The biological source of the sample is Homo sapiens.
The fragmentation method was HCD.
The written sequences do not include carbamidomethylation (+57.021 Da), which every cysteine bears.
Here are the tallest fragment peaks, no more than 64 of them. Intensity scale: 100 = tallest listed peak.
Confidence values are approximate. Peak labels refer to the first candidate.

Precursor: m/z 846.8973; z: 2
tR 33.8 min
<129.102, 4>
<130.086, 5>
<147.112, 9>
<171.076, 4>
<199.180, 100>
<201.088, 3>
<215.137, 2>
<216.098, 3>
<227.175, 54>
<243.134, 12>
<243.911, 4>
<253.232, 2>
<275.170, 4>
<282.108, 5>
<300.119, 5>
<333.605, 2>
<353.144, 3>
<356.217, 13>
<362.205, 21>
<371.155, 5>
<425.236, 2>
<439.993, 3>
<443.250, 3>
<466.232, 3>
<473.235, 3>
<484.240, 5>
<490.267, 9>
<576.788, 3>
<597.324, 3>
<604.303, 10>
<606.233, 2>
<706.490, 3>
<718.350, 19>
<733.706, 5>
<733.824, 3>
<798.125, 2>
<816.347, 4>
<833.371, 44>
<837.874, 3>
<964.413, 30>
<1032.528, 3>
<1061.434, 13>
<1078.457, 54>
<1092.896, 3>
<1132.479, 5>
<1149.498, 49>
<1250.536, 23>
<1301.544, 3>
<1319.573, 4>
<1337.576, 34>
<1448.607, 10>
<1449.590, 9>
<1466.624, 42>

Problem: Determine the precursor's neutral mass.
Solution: Multiplying (m/z − 1.00728) by 2 gives a neutral mass of 1691.780 Da.

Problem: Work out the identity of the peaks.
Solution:
129.102	y1-H2O
130.086	y1-NH3
147.112	y1
199.180	a2
215.137	IE-CO internal
216.098	QS internal
227.175	b2
243.134	IE internal
275.170	y2
356.217	b3
362.205	y3
425.236	b4-H2O
443.250	b4
473.235	y4-NH3
490.267	y4
597.324	b6-H2O
604.303	y5
718.350	y6
733.824	y13^2
816.347	y7-NH3
833.371	y7
964.413	y8
1061.434	y9-NH3
1078.457	y9
1132.479	y10-NH3
1149.498	y10
1250.536	y11
1319.573	y12-H2O
1337.576	y12
1448.607	y13-H2O
1449.590	y13-NH3
1466.624	y13

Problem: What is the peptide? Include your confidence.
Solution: {"LIESTANMDNNQSQK": "99%"}

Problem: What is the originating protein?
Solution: Protein phosphatase 1 regulatory subunit 12A (PPP1R12A, O14974), residues 301 to 315.